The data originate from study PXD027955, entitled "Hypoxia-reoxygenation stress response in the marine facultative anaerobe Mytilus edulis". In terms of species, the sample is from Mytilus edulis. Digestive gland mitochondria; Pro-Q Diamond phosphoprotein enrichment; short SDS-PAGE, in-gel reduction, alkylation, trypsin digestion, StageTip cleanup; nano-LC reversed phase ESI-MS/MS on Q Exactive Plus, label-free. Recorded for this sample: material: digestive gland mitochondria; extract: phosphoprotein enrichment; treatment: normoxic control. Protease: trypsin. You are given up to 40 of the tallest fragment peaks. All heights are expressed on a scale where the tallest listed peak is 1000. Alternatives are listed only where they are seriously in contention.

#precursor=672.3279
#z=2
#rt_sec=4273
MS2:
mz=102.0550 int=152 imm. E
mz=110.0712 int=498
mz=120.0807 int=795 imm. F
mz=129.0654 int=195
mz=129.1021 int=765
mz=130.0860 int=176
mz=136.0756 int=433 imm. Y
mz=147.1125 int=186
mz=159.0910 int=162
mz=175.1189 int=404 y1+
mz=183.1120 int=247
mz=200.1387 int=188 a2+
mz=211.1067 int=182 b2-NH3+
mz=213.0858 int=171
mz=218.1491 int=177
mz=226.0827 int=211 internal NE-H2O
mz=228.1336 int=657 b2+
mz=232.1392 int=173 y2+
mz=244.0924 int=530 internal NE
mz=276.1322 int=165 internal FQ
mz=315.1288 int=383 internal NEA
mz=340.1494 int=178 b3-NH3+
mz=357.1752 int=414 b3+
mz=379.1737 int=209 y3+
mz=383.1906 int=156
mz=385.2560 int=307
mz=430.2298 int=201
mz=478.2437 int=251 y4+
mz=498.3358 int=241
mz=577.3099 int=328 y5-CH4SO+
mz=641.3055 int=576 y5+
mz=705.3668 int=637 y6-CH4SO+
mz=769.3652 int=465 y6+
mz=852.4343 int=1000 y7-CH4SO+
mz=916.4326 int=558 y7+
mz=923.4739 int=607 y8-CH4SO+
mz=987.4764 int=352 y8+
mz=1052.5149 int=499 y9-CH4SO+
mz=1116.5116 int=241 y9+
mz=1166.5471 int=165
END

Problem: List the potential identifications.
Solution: INEAFQYVM(ox)GR 99%

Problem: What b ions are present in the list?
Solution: b2 and b3.

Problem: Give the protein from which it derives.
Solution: Quinone oxidoreductase-like protein 2,Quinone oxidoreductase-like protein 2 homolog (MEDL_8700, A0A8S3QGF2), residues 347 to 357.

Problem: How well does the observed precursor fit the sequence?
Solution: Error +5.4 ppm vs. calculated m/z 672.3243.